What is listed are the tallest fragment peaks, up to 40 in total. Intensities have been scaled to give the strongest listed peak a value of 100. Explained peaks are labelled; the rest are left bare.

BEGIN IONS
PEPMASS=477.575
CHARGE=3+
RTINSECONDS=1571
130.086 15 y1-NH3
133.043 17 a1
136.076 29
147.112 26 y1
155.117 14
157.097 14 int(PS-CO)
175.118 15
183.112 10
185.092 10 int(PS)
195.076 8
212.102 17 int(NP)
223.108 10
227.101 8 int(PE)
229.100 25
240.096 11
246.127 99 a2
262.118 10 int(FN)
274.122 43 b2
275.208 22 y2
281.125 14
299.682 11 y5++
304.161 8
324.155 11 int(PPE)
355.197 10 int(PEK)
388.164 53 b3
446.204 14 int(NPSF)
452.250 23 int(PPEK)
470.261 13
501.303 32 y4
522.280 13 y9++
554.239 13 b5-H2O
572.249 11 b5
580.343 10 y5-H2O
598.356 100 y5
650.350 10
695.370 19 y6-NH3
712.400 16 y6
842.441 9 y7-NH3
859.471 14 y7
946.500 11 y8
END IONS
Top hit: C(+57.02)LNPSFNPPEKK
Estimated probability: 0.99
Theoretical neutral mass: 1429.7024 Da
Matched intensity: 80%
Bond coverage: 9 of 11
Protein: Follistatin-related protein 1 (Fstl1, Q62356)
Protein positions: 219-230
Protein's organism: Mus musculus
Order taken from the database: C1-L2, P9-E10

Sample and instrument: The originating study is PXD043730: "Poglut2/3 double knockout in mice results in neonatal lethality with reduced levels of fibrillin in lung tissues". Sample from Mus musculus. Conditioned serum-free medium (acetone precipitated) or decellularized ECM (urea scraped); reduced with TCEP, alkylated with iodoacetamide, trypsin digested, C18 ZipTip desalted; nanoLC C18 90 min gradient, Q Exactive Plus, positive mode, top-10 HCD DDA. Enzyme used for proteolysis: trypsin. Fragmentation type: HCD.